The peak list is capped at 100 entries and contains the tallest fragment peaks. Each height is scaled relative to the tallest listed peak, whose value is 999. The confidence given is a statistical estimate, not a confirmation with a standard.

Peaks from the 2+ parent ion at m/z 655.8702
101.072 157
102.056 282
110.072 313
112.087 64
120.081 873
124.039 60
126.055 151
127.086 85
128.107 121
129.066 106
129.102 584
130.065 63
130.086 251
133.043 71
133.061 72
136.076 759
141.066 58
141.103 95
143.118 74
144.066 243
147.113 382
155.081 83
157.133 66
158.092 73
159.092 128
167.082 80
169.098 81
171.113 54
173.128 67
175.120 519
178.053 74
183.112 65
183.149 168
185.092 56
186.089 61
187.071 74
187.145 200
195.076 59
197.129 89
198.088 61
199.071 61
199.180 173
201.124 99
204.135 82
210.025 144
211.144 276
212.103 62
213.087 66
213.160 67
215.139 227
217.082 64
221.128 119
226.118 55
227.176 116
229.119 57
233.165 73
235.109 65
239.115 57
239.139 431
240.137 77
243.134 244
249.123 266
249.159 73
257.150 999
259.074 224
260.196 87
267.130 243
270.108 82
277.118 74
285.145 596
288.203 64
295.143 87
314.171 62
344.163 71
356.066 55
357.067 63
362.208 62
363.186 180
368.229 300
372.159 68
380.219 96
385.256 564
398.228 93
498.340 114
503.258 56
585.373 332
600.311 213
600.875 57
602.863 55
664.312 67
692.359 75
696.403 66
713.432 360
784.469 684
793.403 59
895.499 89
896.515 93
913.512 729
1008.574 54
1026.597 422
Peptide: (+42.01)-ELLEAQSIPLR
Reliability: near certain
Other possibilities: none in contention
Calculated mass: 1309.7242 Da
Mass error: +1.3 ppm
Matched intensity: 40%
Protein match: Adenylate kinase 7 (AK7, Q96M32)
Position in protein: 671-681
Residues the ladder does not order: E1-L2
Assigned peaks: 257.15 a2, 913.51 y8, 784.47 y7, 285.15 b2, 385.26 y3, 175.12 y1, 1026.60 y9, 713.43 y6, 585.37 y5, 368.23 y3-NH3, 102.06 imm(E), 144.07 a1, 101.07 imm(Q), 498.34 y4, 380.22 b3-H2O, 398.23 b3, 895.50 y8-H2O, 158.09 y1-NH3, 696.40 y6-NH3, 288.20 y2, 112.09 imm(R-NH3), 314.17 LEA internal

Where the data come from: Species sampled: Homo sapiens. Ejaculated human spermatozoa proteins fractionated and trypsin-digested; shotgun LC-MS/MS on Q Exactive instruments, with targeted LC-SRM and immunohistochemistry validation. Sample conditions: material: ejaculated spermatozoa. Proteins were cut into peptides with trypsin. How were the ions fragmented? By HCD.